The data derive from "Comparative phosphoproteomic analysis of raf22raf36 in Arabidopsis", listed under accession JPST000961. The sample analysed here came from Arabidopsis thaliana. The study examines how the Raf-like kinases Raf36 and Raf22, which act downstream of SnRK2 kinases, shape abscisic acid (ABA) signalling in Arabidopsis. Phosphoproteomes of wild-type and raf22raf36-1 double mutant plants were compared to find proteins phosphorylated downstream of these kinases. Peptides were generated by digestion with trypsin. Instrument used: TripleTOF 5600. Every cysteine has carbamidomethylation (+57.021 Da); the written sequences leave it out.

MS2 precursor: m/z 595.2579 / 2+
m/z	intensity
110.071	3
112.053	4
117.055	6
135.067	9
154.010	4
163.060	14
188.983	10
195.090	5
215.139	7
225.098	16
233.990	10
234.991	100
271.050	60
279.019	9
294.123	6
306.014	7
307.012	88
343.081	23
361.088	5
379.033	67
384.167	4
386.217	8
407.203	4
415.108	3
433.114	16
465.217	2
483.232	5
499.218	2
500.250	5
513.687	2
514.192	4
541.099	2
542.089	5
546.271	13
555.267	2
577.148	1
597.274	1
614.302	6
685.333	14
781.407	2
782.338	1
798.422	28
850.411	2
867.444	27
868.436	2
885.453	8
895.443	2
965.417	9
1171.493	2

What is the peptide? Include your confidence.
SHS[Phospho]LANNPNR (high, 98%)

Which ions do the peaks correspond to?
y(7) (798.42) | y(8)-H3PO4 (867.44) | b(2) (225.10) | y(6) (685.33) | parent-H3PO4²⁺ (546.27) | y(8) (965.42) | y(3) (386.22) | y(5) (614.30) | b(3)-H3PO4 (294.12) | y(4) (500.25) | y(4)-NH3 (483.23) | b(4)-H3PO4 (407.20) | imm. H (110.07) | y(7)-NH3 (781.41) | y(5)-NH3 (597.27)

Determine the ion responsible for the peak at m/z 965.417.
m/z: 965.417 | Ion: y(8) | Description: the last 8 residues (SLANNPNR), charge 1+